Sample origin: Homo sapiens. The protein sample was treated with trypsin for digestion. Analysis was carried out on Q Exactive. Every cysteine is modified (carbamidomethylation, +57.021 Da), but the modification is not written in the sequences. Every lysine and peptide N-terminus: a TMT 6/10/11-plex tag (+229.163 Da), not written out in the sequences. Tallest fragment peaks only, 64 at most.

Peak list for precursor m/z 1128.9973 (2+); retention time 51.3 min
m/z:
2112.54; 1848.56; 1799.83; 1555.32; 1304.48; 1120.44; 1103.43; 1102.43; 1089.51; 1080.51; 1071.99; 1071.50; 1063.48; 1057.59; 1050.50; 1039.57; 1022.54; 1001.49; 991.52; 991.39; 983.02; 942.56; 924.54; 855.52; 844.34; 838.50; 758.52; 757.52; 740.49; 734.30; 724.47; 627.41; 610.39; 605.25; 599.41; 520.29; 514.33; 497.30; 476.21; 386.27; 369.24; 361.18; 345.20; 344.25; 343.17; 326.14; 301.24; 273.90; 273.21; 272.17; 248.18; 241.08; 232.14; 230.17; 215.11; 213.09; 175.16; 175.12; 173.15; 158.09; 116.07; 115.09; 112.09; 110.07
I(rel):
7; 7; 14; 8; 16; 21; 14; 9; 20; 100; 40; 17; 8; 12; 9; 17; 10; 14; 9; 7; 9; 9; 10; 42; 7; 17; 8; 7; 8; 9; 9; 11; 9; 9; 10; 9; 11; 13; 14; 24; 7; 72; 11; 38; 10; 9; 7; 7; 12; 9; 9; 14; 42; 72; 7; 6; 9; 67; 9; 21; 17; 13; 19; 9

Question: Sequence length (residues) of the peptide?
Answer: Length: 16 residues.

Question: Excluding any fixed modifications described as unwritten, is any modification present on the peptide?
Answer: Reportable modification: yes; phosphorylation on S6.

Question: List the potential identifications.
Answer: RQLLDS[+79.9663]DEEQEEDEGR [almost certain]

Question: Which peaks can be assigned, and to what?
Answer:
112.09 → immonium R-NH3
158.09 → y1-NH3
175.12 → y1
215.11 → y2-NH3
230.17 → cleaved tag
232.14 → y2
343.17 → y3-H2O
361.18 → y3
386.27 → b1
476.21 → y4
497.30 → b2-NH3
514.33 → b2
599.41 → a3
605.25 → y5
610.39 → b3-NH3
627.41 → b3
734.30 → y6
740.49 → b4
838.50 → b5-NH3
844.34 → y7-H2O
855.52 → b5
991.39 → y8
1039.57 → b7-H3PO4
1102.43 → y9-H2O
1120.44 → y9
1304.48 → y11-H3PO4